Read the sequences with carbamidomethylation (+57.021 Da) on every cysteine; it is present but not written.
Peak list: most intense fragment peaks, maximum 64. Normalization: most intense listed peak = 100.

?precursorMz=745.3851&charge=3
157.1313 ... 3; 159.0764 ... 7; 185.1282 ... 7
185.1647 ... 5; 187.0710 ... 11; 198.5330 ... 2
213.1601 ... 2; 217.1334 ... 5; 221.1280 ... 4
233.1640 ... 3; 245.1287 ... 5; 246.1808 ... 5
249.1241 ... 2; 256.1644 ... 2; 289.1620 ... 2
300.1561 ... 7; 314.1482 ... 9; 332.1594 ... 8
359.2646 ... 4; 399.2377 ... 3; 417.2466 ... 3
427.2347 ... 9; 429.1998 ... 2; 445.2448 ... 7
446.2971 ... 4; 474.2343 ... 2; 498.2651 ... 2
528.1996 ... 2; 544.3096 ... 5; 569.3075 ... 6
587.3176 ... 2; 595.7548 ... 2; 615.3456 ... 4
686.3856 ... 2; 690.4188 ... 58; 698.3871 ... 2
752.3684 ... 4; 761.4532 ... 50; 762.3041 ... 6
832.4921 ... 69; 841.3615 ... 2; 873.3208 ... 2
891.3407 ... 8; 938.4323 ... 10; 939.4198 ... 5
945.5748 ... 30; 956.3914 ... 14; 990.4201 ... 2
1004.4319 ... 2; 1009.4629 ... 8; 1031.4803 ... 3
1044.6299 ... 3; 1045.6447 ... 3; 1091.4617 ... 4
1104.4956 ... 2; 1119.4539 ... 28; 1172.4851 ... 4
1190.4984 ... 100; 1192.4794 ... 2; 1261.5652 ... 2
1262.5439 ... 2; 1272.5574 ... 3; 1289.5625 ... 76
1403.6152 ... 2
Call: DALESSTHDYAVIAAPFSIVK
Probability: 99%
Mods: none | Molecular formula: C101H156N24O33 | Mass error: +3.0 ppm | Share of listed intensity explained: 84% | Bond coverage: 14 of 20 | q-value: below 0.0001 | Taxon: Sordaria macrospora | Precursor neutral mass: 2233.133 Da | Residues the ladder does not order: D1-A2, S5-H8, P16-F17, V20-K21
Assigned peaks: 246.1808 y2; 359.2646 y3; 446.2971 y4; 690.4188 y6; 761.4532 y7; 832.4921 y8; 945.5748 y9; 1044.6299 y10; 187.0710 b2; 300.1561 b3; 429.1998 b4; 841.3615 b8; 956.3914 b9; 1119.4539 b10; 1190.4984 b11; 595.7548 b11(2+); 1289.5625 b12; 938.4323 b18(2+); 1172.4851 b11-H2O; 159.0764 a2; 1091.4617 a10; 1261.5652 a12; 185.1282 internal AL; 185.1647 internal VI-CO; 213.1601 internal VI; 217.1334 internal PF-CO; 245.1287 internal PF; 256.1644 internal IAA; 314.1482 internal PFS-H2O; 332.1594 internal PFS; 445.2448 internal PFSI; 544.3096 internal PFSIV

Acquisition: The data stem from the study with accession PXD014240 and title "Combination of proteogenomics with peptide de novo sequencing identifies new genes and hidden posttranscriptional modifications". The origin of the sample is Sordaria macrospora. The sample: strain: R19027 (wild type); genotype: wild type; genome: PRJNA391581; material: mycelium; time: 7 days; medium: BMM liquid medium; method: trypsin digestion, pH 8. The sample was digested using trypsin.